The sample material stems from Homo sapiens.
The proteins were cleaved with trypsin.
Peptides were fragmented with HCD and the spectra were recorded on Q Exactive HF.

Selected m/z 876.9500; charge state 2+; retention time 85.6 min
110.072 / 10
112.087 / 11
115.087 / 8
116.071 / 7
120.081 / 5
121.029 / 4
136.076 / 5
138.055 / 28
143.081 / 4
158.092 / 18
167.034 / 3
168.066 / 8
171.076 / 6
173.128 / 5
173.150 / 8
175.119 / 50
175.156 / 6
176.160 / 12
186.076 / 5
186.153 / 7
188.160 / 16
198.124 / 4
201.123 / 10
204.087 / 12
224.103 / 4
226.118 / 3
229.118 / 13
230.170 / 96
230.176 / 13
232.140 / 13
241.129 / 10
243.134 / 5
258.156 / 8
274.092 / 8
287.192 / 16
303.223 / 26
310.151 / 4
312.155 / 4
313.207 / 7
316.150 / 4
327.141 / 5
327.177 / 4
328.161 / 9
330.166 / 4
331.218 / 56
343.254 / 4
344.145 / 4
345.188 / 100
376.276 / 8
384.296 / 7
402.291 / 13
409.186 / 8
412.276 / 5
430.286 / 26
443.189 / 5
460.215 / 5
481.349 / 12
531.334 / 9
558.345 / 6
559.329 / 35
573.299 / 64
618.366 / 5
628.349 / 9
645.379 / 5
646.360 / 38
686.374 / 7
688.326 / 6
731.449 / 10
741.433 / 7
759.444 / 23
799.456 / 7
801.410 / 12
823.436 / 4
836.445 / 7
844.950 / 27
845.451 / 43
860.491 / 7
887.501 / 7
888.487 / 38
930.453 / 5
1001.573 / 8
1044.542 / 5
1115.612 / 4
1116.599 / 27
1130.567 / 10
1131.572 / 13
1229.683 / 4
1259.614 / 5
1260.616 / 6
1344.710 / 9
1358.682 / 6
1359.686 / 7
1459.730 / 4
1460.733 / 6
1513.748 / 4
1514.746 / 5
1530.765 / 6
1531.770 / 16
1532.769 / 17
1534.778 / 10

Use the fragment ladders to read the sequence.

Given a precursor m/z of 876.9500 and a charge of 2+, the neutral mass equals 1751.885 Da.

b fragments, read from the N-terminus, starting with one proton (1.007):
b1 331.218: +330.211 = T with the terminal +229.16
b2 430.286: +99.068 = V
b3 559.329: +129.043 = maybe E
b4 646.360: +87.031 = S
b5 759.444: +113.084 = L/I
b6 888.487: +129.043 = E
b7 1001.573: +113.086 = L/I
b8 1116.599: +115.026 = D
b9 1229.683: +113.084 = L/I
b10 1344.710: +115.027 = D
Step from the final b ion to the whole peptide (MH+ - H2O): 390.17 = residues left unassigned

From these steps alone: [+229.1629]-TV[129.043]SLELDLD[390.17]. Read L as L or I.

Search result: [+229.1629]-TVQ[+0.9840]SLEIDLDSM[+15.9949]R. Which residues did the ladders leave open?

129.043: Q[+0.9840], 129.043 by calculation
390.17: SM[+15.9949]R, 390.169 by calculation
Its calculated mass is 1751.881 Da, and the precursor gives 1751.885.

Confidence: very high, 98%
What each peak is: 112.087 = imm(R-NH3); 158.092 = y1-NH3; 175.119 = y1; 230.170 = whole tag; 258.156 = y2-CH4SO; 303.223 = a1; 312.155 = int. Q[+0.9840]SL-H2O; 316.150 = int. VQ[+0.9840]S; 330.166 = int. Q[+0.9840]SL; 331.218 = b1; 344.145 = int. DLD; 345.188 = y3-CH4SO; 402.291 = a2; 409.186 = y3; 412.276 = b2-H2O; 430.286 = b2; 460.215 = y4-CH4SO; 531.334 = a3; 559.329 = b3; 573.299 = y5-CH4SO; 618.366 = a4; 628.349 = b4-H2O; 646.360 = b4; 688.326 = y6-CH4SO; 731.449 = a5; 741.433 = b5-H2O; 759.444 = b5; 801.410 = y7-CH4SO; 844.950 = precursor-CH4SO^2+; 845.451 = precursor-CH4SO^2+ 13C; 860.491 = a6; 888.487 = b6; 930.453 = y8-CH4SO; 1001.573 = b7; 1116.599 = b8; 1130.567 = y10-CH4SO; 1131.572 = y10-CH4SO 13C; 1229.683 = b9; 1259.614 = y11-CH4SO; 1260.616 = y11-CH4SO 13C; 1344.710 = b10; 1358.682 = y12-CH4SO; 1359.686 = y12-CH4SO 13C